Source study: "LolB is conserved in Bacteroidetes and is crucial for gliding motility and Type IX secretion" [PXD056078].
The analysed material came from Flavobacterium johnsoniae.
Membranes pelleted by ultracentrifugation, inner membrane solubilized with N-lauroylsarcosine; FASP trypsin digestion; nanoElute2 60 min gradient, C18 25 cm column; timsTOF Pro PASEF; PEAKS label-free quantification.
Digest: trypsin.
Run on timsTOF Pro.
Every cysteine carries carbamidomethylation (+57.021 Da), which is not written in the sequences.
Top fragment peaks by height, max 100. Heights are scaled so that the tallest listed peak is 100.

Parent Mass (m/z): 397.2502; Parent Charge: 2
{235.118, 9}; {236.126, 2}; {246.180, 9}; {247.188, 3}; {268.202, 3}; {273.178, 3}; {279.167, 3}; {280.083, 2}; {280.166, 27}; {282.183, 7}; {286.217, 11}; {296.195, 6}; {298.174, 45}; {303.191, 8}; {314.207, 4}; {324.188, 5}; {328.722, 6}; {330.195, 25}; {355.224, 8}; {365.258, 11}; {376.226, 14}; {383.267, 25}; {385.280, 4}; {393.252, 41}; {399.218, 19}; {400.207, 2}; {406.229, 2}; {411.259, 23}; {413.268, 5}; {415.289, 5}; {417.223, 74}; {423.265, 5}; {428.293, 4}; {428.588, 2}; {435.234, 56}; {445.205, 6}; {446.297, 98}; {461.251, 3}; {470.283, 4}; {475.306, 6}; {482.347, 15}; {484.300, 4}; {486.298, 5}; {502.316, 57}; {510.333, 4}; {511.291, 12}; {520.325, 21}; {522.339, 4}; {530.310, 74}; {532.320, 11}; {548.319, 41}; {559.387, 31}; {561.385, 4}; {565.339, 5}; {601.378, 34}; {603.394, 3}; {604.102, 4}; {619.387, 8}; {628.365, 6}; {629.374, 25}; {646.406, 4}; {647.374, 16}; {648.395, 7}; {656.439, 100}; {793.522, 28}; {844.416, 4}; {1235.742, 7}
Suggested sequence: HPISIVK
Conf.: firm
PTMs: none
Error: +0.1 ppm
Explained intensity: 60%
Cleavages seen: 5 of 6
Protein match: Phenylalanine--tRNA ligase alpha subunit (pheS, A5FLW1)
Order taken from the database: V6-K7
Assigned peaks:
* 246.180 = y2
* 446.297 = y4
* 559.387 = y5
* 656.439 = y6
* 328.722 = y6 2+
* 235.118 = b2
* 435.234 = b4
* 548.319 = b5
* 428.293 = y4-H2O
* 330.195 = b3-H2O
* 417.223 = b4-H2O
* 530.310 = b5-H2O
* 629.374 = b6-H2O
* 520.325 = a5
* 280.166 = internal PIS-H2O
* 296.195 = internal ISI-H2O
* 298.174 = internal PIS
* 314.207 = internal ISI
* 411.259 = internal PISI